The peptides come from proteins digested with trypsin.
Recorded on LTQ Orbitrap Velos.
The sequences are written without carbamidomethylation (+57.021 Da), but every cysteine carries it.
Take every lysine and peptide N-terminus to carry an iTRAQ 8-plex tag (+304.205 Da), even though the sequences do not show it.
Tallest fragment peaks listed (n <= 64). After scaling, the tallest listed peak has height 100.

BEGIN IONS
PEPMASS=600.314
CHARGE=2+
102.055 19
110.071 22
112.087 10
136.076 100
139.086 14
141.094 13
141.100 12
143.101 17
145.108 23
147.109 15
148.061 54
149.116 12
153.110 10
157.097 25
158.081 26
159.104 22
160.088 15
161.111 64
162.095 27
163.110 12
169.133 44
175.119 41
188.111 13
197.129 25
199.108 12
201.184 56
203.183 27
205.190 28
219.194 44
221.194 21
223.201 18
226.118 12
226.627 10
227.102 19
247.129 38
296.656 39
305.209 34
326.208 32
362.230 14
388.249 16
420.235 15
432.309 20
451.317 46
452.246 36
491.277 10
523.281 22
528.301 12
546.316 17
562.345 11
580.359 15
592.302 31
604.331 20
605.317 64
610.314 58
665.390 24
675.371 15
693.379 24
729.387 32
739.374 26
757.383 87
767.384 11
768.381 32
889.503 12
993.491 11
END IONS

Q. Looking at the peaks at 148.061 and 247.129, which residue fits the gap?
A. The residue mass of valine (V) is 99.068, which matches the gap of 99.068.

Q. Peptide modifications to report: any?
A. Yes. What should be reported: oxidation on M1.

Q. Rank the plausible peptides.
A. M[Oxidation]ASFPVVE
ID confidence: high

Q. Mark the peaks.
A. 148.06 = y1 | 247.13 = y2 | 452.25 = b1 | 523.28 = b2 | 610.31 = b3 | 757.38 = b4 | 546.32 = b3-64 | 592.30 = b3-18 | 739.37 = b4-18 | 889.50 = b6-64 | 729.39 = a4 | 102.06 = E immonium | 305.21 = tag ion

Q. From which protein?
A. Cysteine protease (PHATRDRAFT_25433, B7FSZ7), residues 353 to 360.

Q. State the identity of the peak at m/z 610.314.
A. m/z 610.314 is assigned as b3, that is, the first 3 residues (MAS), charge 1+.

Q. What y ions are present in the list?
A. y1 and y2.